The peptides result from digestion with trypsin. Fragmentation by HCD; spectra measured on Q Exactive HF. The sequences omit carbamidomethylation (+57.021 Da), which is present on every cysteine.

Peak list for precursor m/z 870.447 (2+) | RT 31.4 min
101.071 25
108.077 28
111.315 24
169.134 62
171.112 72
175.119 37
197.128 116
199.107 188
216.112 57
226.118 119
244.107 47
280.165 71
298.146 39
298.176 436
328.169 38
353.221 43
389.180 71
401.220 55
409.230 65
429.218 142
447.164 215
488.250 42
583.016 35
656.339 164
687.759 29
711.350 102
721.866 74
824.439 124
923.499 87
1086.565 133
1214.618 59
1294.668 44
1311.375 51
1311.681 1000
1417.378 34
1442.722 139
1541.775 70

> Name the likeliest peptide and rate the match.
1) TPVMPQYVISQSPHR, 99%

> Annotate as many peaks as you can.
101.071,imm Q
169.134,internal-PV-CO
171.112,a2
175.119,y1
197.128,internal-PV
199.107,b2
226.118,internal-PQ
280.165,b3-H2O
298.176,b3
328.169,internal-PVM
389.180,internal-PQY
401.220,a4
409.230,y3
429.218,b4
488.250,internal-PQYV
656.339,y11++
711.350,y6
721.866,y12++
824.439,y7
923.499,y8
1086.565,y9
1214.618,y10
1294.668,y11-NH3
1311.681,y11
1442.722,y12
1541.775,y13

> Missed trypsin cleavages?
Zero.

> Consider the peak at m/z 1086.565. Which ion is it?
The ion y9 accounts for m/z 1086.565: the last 9 residues (YVISQSPHR), charge 1+.

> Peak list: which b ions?
b2, b3 and b4.

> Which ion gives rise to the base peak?
m/z 1311.681 represents y11, namely the last 11 residues (PQYVISQSPHR), charge 1+.